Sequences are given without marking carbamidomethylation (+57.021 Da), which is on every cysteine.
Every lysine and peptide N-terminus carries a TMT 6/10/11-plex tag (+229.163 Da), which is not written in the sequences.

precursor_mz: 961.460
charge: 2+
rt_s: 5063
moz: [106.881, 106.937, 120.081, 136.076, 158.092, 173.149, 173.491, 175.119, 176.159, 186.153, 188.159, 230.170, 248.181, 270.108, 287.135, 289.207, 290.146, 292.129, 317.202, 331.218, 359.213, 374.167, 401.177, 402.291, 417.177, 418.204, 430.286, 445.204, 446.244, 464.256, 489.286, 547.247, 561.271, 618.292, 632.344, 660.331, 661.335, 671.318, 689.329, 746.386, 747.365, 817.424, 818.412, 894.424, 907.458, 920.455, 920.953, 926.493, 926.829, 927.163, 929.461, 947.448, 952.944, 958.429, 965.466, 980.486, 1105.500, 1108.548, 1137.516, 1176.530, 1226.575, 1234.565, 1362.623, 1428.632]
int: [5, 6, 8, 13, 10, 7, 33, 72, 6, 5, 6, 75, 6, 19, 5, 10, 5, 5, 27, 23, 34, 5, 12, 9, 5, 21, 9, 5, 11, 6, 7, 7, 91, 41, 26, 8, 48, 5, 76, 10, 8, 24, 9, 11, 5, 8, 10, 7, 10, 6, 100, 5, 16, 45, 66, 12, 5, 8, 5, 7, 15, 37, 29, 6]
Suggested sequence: SISDNAYQYM[Oxidation]LTDR (almost certain)
Chemical formula: C79[13C]4H129N20[15N]O29S; Backbone bonds with an ion: 9 of 13; Observed mass: 1920.905 Da; Termini: one end was not made by the enzyme; Order not fixed by the main ion series: S3-D4, Y9-T12
Identified fragments: 136.076 [Imm-Y]; 158.092 [y1-NH3+]; 175.119 [y1+]; 230.170 [tag ion]; 289.207 [a1+]; 290.146 [y2+]; 317.202 [b1+]; 374.167 [y3-NH3+]; 402.291 [a2+]; 430.286 [b2+]; 632.344 [b4+]; 746.386 [b5+]; 817.424 [b6+]; 929.461 [parent-CH4SO++]; 952.944 [parent-NH3++]; 980.486 [b7+]; 1105.500 [y8+]; 1108.548 [b8+]; 1176.530 [y9+]; 1226.575 [y10-CH4SO+]; 1428.632 [y12-CH4SO+]

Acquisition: The sample comes from Sus scrofa domesticus. Sample conditions: strain: Large White; material: myocardial tissue. Digest: trypsin. The instrument in this experiment was Orbitrap Fusion; ions were fragmented by HCD.